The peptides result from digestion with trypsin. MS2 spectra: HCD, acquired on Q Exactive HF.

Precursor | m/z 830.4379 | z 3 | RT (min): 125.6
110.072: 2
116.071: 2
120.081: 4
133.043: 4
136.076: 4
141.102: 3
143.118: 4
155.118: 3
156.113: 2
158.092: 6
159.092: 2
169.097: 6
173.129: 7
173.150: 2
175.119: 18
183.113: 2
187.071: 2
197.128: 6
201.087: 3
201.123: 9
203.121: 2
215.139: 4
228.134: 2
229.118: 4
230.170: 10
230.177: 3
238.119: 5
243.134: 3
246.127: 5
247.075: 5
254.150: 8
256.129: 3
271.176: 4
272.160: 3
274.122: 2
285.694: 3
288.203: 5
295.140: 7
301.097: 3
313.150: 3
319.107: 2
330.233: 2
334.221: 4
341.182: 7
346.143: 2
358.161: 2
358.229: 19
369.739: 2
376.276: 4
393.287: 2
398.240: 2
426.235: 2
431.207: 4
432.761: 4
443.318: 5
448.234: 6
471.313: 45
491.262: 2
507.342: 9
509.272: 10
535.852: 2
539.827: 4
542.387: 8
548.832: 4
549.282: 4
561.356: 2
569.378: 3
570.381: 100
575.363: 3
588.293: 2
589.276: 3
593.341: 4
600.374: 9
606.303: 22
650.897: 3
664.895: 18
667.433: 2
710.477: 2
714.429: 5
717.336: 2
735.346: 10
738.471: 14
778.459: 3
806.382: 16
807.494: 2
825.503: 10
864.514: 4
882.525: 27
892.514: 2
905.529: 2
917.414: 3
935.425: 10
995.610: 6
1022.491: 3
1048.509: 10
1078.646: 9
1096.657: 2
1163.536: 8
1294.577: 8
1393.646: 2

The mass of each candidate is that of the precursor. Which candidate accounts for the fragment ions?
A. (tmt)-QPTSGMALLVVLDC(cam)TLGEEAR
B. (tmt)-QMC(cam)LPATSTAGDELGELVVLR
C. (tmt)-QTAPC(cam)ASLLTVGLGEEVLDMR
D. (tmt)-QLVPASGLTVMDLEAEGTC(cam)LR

Result: D, (tmt)-QLVPASGLTVMDLEAEGTC(cam)LR. Series b and y, matched ions: 4 for A, 3 for B, 2 for C and 21 for D.

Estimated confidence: 0.99
Assigned peaks: 133.043 is immonium C(cam); 141.102 is PA-CO internal; 158.092 is y1-NH3; 169.097 is PA internal; 173.129 is TV-CO internal; 175.119 is y1; 183.113 is TV-H2O internal; 187.071 is EG internal; 197.128 is VP internal; 201.087 is EA internal; 201.123 is TV internal; 215.139 is LT internal; 229.118 is DL internal; 230.170 is cleaved tag; 238.119 is PAS-H2O internal; 243.134 is LE internal; 246.127 is C(cam)L-CO internal; 247.075 is MD internal; 254.150 is GLT-H2O internal; 256.129 is PAS internal; 271.176 is y2-NH3; 272.160 is GLT internal; 274.122 is C(cam)L internal; 288.203 is y2; 295.140 is y5-NH3++; 301.097 is GTC(cam)-H2O internal; 313.150 is PASG internal; 319.107 is GTC(cam) internal; 330.233 is a1; 346.143 is VMD internal; 358.161 is DLE internal; 358.229 is b1; 426.235 is PASGL internal; 431.207 is y3-NH3; 443.318 is a2; 448.234 is y3; 471.313 is b2; 542.387 is a3; 549.282 is y4; 570.381 is b3; 588.293 is y5-H2O; 589.276 is y5-NH3; 606.303 is y5; 667.433 is b4; 710.477 is a5; 717.336 is y6-H2O; 735.346 is y6; 738.471 is b5; 806.382 is y7; 807.494 is b6-H2O; 825.503 is b6; 864.514 is b7-H2O; 882.525 is b7; 917.414 is y8-H2O; 935.425 is y8; 995.610 is b8; 1048.509 is y9; 1078.646 is b9-H2O; 1096.657 is b9; 1163.536 is y10; 1294.577 is y11; 1393.646 is y12